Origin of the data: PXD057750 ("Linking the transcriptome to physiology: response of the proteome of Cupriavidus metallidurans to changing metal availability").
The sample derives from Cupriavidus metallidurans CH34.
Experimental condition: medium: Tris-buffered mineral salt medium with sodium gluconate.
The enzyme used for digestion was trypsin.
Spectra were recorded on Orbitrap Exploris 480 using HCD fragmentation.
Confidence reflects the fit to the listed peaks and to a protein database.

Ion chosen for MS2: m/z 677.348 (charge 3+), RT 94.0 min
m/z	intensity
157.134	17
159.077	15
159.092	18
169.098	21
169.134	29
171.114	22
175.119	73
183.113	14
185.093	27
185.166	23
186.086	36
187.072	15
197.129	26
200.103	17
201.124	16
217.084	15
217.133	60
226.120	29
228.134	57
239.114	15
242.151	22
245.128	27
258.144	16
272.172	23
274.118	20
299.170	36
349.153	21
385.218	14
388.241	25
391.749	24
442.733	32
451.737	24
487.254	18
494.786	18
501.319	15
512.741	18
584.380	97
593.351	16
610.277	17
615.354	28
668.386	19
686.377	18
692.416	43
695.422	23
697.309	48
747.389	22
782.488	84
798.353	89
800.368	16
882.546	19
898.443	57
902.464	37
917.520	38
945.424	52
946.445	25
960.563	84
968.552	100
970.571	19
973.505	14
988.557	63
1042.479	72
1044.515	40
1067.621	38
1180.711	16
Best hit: LPRPEVPAGAPFTSFC[Carbamidomethyl]QR 0.99
PTMs: carbamidomethylation on C16 | Calculated monoisotopic mass: 2029.0204 Da | Bond coverage: 8 of 17 | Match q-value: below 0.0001 | Taxon: Cupriavidus metallidurans | Precursor neutral mass: 2029.022 Da | Stretches of unproven order: L1-V6, P7-G9, F15-Q17
Identified fragments:
157.134	17	?
159.077	15	?
159.092	18	?
169.098	21	?
169.134	29	?
171.114	22	?
175.119	73	y1
183.113	14	?
185.093	27	?
185.166	23	?
186.086	36	?
187.072	15	?
197.129	26	?
200.103	17	internal AGA
201.124	16	?
217.084	15	?
217.133	60	?
226.120	29	internal PAG
228.134	57	?
239.114	15	?
242.151	22	?
245.128	27	?
258.144	16	?
272.172	23	?
274.118	20	?
299.170	36	?
349.153	21	?
385.218	14	?
388.241	25	?
391.749	24	?
442.733	32	?
451.737	24	?
487.254	18	?
494.786	18	b10^2
501.319	15	?
512.741	18	y8-H2O^2
584.380	97	?
593.351	16	?
610.277	17	y4
615.354	28	?
668.386	19	?
686.377	18	?
692.416	43	b6
695.422	23	?
697.309	48	y5
747.389	22	?
782.488	84	?
798.353	89	y6
800.368	16	?
882.546	19	?
898.443	57	?
902.464	37	?
917.520	38	b9
945.424	52	y7
946.445	25	?
960.563	84	a10
968.552	100	?
970.571	19	?
973.505	14	?
988.557	63	b10
1042.479	72	y8
1044.515	40	?
1067.621	38	?
1180.711	16	?